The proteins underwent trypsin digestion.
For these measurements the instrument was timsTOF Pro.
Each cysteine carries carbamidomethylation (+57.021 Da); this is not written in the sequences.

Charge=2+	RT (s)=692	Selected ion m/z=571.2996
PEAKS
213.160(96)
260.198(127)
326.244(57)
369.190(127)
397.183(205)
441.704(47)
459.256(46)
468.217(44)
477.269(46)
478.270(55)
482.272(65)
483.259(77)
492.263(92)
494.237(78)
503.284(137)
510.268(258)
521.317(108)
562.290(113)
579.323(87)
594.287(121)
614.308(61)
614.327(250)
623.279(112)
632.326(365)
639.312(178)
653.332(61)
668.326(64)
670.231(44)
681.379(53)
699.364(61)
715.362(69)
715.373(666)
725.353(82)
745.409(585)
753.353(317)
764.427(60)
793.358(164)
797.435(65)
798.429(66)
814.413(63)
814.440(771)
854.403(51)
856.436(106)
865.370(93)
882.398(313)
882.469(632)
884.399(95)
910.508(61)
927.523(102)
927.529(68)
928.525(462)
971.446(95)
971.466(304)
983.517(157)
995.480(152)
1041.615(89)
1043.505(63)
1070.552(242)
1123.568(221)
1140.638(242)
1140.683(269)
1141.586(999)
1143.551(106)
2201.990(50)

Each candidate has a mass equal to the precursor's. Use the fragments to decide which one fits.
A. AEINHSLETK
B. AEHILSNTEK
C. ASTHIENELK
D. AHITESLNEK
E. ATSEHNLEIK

Pick C, ASTHIENELK. The counts of b and y ions that match are 2 for A, 2 for B, 15 for C, 4 for D and 7 for E.

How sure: 0.99
What each peak is:
y2	260.198
y4	503.284
y5	632.326
y6	745.409
y7	882.469
y8	983.517
y8++	492.263
y9	1070.552
b4	397.183
b5	510.268
b6	639.312
b7	753.353
b8	882.398
b8++	441.704
b9	995.480
y8-H2O++	483.259
b8-NH3	865.370
a4	369.190
a5	482.272
a8	854.403
parent-H2O++	562.290
parent	1141.586
int(HIEN)	494.237
Likely also present: VLIVTHQTTK, charge 2, m/z 570.35; its peaks: b2 213.160, b3 326.244, y4 477.269, y5 614.327, y6 715.373, y7 814.440, y8 927.529